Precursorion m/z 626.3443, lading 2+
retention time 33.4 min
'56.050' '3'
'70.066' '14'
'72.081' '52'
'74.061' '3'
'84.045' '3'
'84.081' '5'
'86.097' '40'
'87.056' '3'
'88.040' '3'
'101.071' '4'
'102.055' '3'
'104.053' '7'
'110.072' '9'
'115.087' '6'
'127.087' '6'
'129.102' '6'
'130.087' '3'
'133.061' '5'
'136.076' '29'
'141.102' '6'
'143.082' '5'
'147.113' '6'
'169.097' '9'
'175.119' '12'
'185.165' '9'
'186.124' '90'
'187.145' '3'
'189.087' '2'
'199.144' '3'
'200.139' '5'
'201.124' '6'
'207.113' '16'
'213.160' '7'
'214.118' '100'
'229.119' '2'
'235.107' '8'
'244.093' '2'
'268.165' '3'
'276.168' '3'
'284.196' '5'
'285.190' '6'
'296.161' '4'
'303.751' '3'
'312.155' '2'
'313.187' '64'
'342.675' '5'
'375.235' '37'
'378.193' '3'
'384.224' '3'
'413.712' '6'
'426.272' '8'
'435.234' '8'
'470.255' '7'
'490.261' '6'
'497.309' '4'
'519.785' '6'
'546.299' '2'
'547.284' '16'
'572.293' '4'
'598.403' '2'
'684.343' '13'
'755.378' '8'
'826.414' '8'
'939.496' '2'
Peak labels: 72.08 immonium V | 86.10 immonium L/I | 87.06 a1 | 110.07 immonium H | 115.09 int AA-CO | 143.08 int AA | 175.12 y1 | 185.17 int VI-CO | 186.12 a2 | 199.14 int VV | 201.12 int SL | 213.16 int VI | 214.12 b2 | 284.20 int VIA | 285.19 a3 | 296.16 b3-NH3 | 313.19 b3 | 342.68 y6^2 | 375.24 y3 | 378.19 y7^2 | 413.71 y8^2 | 426.27 b4 | 470.26 y9^2 | 490.26 y4 | 497.31 b5 | 519.79 y10^2 | 547.28 y5 | 684.34 y6 | 755.38 y7 | 826.41 y8 | 939.50 y9
Interpretation: NVVIAAHGN(deam)SLR [99%]
Modifications: deamidation on N9
Calculated monoisotopic mass: 1250.6731 Da
Error: +0.7 ppm
Backbone bonds with an ion: 9 of 11
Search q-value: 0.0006
Protein's organism: Fructobacillus tropaeoli
Neutral mass: 1250.674 Da

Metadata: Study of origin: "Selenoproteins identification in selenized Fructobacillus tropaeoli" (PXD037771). The sample analysed here came from Fructobacillus tropaeoli. Conditions of this sample: strain: CRL 2034; material: cell-free extract; medium: MRSf; time: 24 h growth; extract: size-exclusion chromatography selenium peak fraction, trypsin digest. Proteins were digested with trypsin. How were the spectra acquired? On Q Exactive HF, using HCD.